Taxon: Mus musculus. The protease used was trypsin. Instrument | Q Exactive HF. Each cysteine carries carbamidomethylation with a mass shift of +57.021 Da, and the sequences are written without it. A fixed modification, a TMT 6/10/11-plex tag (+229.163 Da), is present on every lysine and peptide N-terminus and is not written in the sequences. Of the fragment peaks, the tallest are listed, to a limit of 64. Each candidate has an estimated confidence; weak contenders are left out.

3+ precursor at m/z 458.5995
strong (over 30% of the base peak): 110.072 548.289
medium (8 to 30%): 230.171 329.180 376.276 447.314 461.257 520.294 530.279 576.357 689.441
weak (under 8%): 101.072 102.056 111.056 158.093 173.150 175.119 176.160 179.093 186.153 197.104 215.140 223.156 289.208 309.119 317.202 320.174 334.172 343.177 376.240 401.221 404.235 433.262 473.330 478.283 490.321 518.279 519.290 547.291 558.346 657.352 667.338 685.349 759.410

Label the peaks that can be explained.
mz,ion
102.056,imm(E)
110.072,imm(H)
230.171,whole tag
289.208,a(1)
317.202,b(1)
334.172,b(5)-18^2+
343.177,b(5)^2+
376.240,a(2)
376.276,y(1)
404.235,b(2)
433.262,a(3)
447.314,y(2)
461.257,b(3)
520.294,y(8)-18^2+
530.279,b(4)-18
548.289,b(4)
558.346,y(3)-18
576.357,y(3)
657.352,a(5)
667.338,b(5)-18
685.349,b(5)
689.441,y(4)

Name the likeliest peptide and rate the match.
SSGSHLEAK
Posterior probability: 0.99
Alternatives: -

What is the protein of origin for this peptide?
Voltage-gated monoatomic cation channel TMEM109 (Tmem109, Q3UBX0), residues 207 to 215.

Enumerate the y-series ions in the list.
y1, y2, y3 and y4.

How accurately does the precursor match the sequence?
Expected m/z 458.5978; deviation +3.7 ppm.

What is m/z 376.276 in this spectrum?
For m/z 376.276, the assignment is y(1): the last residue (K), charge 1+.